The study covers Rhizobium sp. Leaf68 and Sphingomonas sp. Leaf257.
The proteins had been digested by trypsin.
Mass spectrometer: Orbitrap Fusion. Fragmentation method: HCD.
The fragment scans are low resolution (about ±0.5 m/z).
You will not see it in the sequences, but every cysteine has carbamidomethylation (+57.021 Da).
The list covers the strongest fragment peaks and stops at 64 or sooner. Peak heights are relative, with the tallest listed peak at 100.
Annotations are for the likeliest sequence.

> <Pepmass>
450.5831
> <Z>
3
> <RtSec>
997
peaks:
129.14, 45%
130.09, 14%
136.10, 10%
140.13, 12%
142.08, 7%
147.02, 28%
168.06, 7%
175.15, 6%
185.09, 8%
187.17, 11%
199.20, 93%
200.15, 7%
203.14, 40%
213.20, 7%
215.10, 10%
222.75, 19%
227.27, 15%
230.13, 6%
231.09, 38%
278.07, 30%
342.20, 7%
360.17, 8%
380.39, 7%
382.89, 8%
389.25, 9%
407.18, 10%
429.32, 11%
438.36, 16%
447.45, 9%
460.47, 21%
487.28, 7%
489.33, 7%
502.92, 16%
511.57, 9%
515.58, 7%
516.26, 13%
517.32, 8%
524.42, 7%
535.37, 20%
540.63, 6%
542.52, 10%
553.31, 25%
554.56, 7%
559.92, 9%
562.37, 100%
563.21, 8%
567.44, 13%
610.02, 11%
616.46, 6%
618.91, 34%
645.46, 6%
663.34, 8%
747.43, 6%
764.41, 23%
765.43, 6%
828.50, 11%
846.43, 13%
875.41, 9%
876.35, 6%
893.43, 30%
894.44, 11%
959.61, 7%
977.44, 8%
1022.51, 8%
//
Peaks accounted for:
y1-H2O: 129.14
y1: 147.02
a2: 199.20
b2: 227.27
y2: 278.07
y6++: 382.89
y3-H2O: 389.25
y3: 407.18
a4: 429.32
y7-H2O++: 438.36
y7++: 447.45
y8-H2O++: 502.92
y8++: 511.57
y4: 535.37
y9-H2O++: 553.31
y9++: 562.37
y10-H2O++: 610.02
y10++: 618.91
y5: 663.34
y6: 764.41
y6 isotope: 765.43
y7: 893.43
y7 isotope: 894.44
y8: 1022.51
First choice: IITEETKKEMK (prob. 99%)
Mods: none; Chemical formula: C58H104N14O20S; Calculated mass: 1348.7272 Da; Precursor error: +0.2 ppm; Matched intensity: 58%; Cleavages seen: 10 of 10; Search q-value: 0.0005; Precursor neutral mass: 1348.727 Da; Order taken from the database: none